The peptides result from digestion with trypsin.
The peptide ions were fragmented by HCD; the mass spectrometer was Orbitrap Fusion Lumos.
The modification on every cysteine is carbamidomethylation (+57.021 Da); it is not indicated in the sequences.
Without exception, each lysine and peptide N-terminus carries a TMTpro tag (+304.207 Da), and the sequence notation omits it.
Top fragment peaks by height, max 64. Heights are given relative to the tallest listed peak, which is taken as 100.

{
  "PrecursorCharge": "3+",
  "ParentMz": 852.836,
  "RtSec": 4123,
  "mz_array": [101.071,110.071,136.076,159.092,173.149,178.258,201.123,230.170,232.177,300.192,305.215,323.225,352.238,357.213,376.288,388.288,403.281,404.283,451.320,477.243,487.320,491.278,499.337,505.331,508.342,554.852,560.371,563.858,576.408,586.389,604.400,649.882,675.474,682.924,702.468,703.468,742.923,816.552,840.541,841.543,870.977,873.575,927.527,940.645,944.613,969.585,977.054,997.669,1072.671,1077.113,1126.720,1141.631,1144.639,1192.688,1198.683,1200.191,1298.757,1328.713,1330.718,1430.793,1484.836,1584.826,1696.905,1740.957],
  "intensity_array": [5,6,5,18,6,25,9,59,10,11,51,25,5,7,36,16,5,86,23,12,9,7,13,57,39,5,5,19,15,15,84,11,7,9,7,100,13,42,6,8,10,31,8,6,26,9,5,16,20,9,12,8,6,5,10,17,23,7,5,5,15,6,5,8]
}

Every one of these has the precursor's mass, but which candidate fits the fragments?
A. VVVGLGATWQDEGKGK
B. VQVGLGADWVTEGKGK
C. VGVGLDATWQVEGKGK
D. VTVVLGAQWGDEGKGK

Answer: D
The number of matched b and y ions is 10 for A, 10 for B, 11 for C and 24 for D.

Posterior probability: 0.99
Explained peaks:
101.071	Q immonium
159.092	W immonium
201.123	int(TV)
300.192	int(TVV)
305.215	tag ion
376.288	a1
404.283	b1
451.320	y1
487.320	b2-H2O
499.337	y4²⁺
505.331	b2
508.342	y2
554.852	y5-H2O²⁺
563.858	y5²⁺
576.408	a3
586.389	b3-H2O
604.400	b3
649.882	y7²⁺
675.474	a4
703.468	b4
742.923	y8²⁺
816.552	b5
870.977	y11²⁺
873.575	b6
927.527	y12²⁺
940.645	y3
944.613	b7
977.054	y13²⁺
997.669	y4
1072.671	b8
1077.113	y15²⁺
1298.757	y7
1430.793	b11
1484.836	y8
1740.957	y11